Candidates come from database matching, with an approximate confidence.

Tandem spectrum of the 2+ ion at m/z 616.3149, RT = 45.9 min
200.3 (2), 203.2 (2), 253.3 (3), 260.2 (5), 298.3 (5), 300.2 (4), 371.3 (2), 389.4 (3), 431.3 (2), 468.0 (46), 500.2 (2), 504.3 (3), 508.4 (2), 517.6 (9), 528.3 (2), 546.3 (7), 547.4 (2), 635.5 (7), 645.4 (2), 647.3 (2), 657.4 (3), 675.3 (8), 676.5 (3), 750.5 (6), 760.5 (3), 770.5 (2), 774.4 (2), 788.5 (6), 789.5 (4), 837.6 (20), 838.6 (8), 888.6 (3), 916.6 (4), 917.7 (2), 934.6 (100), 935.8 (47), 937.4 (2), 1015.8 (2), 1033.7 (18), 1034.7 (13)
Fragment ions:
m/z 934.6: y8
m/z 935.8: y8 isotope
m/z 468.0: y8(2+)
m/z 837.6: y7
m/z 1033.7: y9
m/z 1034.7: y9 isotope
m/z 517.6: y9(2+)
m/z 838.6: y7 isotope
m/z 635.5: y5
m/z 750.5: y6
m/z 298.3: b3
m/z 260.2: y2
m/z 916.6: y8-H2O
m/z 504.3: y4
m/z 389.4: y3
Candidate: VVVPSDMDELK
Conf.: high
Mods: none | Elemental formula: C53H90N12O19S | Monoisotopic mass: 1230.6166 Da | Explained intensity: 80% | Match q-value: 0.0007 | Specificity: one end was not made by the enzyme | Residues the ladder does not order: L10-K11

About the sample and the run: Organism(s): Arabidopsis thaliana. Conditions of this sample: genotype: DCS4 overexpression (Flag tag); treatment: immunoprecipitation bait DCS4 (Flag tag). The sample was digested using trypsin. The mass spectrometer used was Orbitrap Fusion, with HCD as the fragmentation method. Expect fragment mass errors of up to 0.5 m/z.